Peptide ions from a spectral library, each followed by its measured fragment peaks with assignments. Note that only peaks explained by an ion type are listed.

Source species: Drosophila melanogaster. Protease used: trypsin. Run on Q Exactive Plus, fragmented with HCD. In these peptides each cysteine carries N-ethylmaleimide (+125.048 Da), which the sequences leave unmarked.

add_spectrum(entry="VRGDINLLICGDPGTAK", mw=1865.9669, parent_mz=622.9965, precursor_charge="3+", peakList=[(129.103, 9, "y1-18"), (130.087, 6, "y1-17"), (147.113, 6, "y1"), (199.181, 9, "int. LL-28"), (227.176, 5, "int. LL"), (327.166, 6, "int. PGTA"), (384.722, 8, "b7^2"), (401.113, 5, "int. CGD"), (428.225, 6, "b4"), (455.262, 11, "y5-18"), (473.272, 100, "y5"), (645.320, 20, "y7"), (655.352, 59, "b6"), (740.442, 21, "a7"), (768.436, 67, "b7"), (853.526, 10, "a8"), (873.378, 36, "y8"), (881.520, 47, "b8"), (986.459, 27, "y9"), (994.602, 8, "b9")])
Probability: 99%

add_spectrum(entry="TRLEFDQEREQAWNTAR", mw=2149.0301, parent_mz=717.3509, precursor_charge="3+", peakList=[(175.119, 46, "y1"), (241.130, 15, "b2-17"), (258.156, 10, "b2"), (500.283, 11, "b4"), (566.287, 14, "y9^2"), (588.294, 13, "b9^2"), (683.668, 9, "y16^3"), (686.321, 9, "y11-17^2"), (694.838, 100, "y11^2"), (711.347, 9, "parent-18^3"), (711.676, 28, "parent-17^3"), (752.357, 10, "b12^2"), (762.378, 61, "b6"), (825.882, 12, "y13^2"), (826.386, 15, "y13^2+i"), (846.418, 8, "y7"), (890.410, 13, "y14^2"), (902.425, 13, "b14^2"), (946.948, 37, "y15^2"), (952.951, 11, "b15^2"), (975.467, 11, "y8"), (988.466, 27, "b16^2")])
Probability: 99%

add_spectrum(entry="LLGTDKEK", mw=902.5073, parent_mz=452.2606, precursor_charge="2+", peakList=[(84.081, 4, "Imm-K-17"), (86.097, 100, "Imm-L/I"), (129.102, 7, "y1-18"), (130.087, 2, "y1-17"), (147.113, 5, "y1"), (199.181, 78, "a2"), (227.176, 20, "b2"), (244.129, 3, "int. DK"), (258.145, 1, "y2-18"), (276.156, 2, "y2"), (284.197, 1, "b3"), (339.177, 4, "y6^2"), (386.714, 3, "y7-18^2"), (395.719, 15, "y7^2"), (402.198, 3, "int. GTDK"), (404.250, 5, "y3"), (443.256, 4, "parent-18^2"), (519.278, 2, "y4"), (620.326, 3, "y5"), (659.337, 5, "y6-18"), (677.347, 72, "y6"), (757.409, 1, "b7"), (772.419, 2, "y7-18"), (790.430, 15, "y7")])
Probability: 99%

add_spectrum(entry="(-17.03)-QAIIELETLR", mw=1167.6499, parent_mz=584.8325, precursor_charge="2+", peakList=[(84.045, 3, "a1"), (86.097, 100, "Imm-L/I"), (102.055, 2, "Imm-E"), (157.134, 3, "int. AI-28"), (175.119, 8, "y1"), (185.129, 4, "int. AI"), (199.181, 5, "int. II-28"), (215.139, 5, "int. TL"), (227.176, 4, "int. II"), (243.134, 15, "int. IE"), (268.166, 8, "a3"), (288.203, 4, "y2"), (296.161, 9, "b3"), (356.217, 3, "int. IIE"), (372.226, 2, "y3-17"), (381.250, 13, "a4"), (389.251, 10, "y3"), (409.245, 12, "b4"), (437.256, 2, "y7^2"), (518.294, 17, "y4"), (538.288, 5, "b5"), (631.378, 34, "y5"), (742.408, 6, "y6-18"), (760.420, 42, "y6"), (873.504, 13, "y7")])
Probability: 99%